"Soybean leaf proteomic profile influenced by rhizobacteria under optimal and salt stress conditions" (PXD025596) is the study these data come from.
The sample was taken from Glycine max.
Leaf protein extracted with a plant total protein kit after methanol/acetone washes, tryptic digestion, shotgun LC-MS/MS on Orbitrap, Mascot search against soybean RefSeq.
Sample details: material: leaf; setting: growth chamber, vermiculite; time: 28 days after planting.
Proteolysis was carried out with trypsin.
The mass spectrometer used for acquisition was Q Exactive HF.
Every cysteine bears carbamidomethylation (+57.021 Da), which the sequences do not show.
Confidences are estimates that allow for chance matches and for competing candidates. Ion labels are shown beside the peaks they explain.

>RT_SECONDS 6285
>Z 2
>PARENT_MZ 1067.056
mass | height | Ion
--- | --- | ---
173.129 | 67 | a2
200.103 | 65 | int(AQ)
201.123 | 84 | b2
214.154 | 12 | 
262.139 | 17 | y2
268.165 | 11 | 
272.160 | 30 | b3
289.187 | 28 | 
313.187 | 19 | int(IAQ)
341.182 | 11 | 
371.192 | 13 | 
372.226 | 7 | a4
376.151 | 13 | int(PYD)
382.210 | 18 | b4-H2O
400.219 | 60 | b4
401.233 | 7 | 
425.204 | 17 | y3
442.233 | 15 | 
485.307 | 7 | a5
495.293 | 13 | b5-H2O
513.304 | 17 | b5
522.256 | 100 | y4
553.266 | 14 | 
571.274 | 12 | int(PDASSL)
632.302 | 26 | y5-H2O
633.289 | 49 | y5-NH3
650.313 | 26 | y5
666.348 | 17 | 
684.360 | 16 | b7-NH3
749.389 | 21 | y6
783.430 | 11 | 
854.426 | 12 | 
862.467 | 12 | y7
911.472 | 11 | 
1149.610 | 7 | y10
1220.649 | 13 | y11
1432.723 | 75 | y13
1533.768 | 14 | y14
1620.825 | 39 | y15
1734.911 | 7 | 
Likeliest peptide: SIAQISTPDASSLLVQPYDK, confident, 99%
Backbone bonds with an ion: 14 of 19
Neutral mass: 2132.097 Da
Order not shown by the fragments: S1-I2, P8-D9, S11-L13, D19-K20